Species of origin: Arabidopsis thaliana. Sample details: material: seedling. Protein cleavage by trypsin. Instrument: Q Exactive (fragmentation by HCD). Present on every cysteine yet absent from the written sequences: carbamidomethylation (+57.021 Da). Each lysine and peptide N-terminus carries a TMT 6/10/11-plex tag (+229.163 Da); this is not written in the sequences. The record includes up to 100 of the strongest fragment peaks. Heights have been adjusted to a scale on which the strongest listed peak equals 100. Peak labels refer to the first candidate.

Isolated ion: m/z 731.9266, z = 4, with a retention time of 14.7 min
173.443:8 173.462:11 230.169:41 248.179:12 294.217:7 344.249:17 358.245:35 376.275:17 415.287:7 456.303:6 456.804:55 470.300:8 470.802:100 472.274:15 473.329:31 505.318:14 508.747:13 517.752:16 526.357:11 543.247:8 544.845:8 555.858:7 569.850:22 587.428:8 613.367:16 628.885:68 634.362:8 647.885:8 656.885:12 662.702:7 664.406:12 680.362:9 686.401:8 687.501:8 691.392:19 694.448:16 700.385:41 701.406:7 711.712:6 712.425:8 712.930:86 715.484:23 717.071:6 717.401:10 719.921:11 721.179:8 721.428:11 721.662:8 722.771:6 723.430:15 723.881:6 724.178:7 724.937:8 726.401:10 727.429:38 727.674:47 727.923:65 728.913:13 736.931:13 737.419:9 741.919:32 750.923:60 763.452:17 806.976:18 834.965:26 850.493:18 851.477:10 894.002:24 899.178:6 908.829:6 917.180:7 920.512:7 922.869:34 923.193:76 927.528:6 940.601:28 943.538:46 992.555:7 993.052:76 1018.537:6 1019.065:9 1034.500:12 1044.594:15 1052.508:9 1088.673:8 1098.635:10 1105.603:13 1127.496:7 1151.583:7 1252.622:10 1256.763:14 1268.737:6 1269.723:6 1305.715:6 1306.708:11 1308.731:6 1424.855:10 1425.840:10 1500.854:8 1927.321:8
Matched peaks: 376.275 y1, 505.318 y2, 634.362 y3, 1088.673 y5, 544.845 y5++, 1256.763 y7, 628.885 y7++, 664.406 y8++, 1424.855 y9, 712.930 y9++, 763.452 y10++, 806.976 y11++, 850.493 y12++, 894.002 y13++, 993.052 y15++, 1105.603 y17++, 587.428 b1, 294.217 b1++, 715.484 b2, 358.245 b2++, 940.601 b4, 470.802 b4++, 569.850 b6++, 613.367 b7++, 656.885 b8++, 1500.854 b10, 750.923 b10++, 834.965 b12++, 647.885 b8-H2O++, 691.392 b9-H2O++, 741.919 b10-H2O++, 687.501 a2, 727.429 prec-H2O++++, 727.674 prec-NH3++++, 526.357 int(PAK), 694.448 int(PAPAK), 230.169 cleaved tag, 727.923 prec-NH3++++ M+1
First choice: KQPQPTSSSTPAPAKPEEK [confident]
Molecular formula: C118[13C]16H222N28[15N]4O39
Precursor mass error: -0.6 ppm
Bonds covered: 14 of 18
Measured neutral mass: 2923.677 Da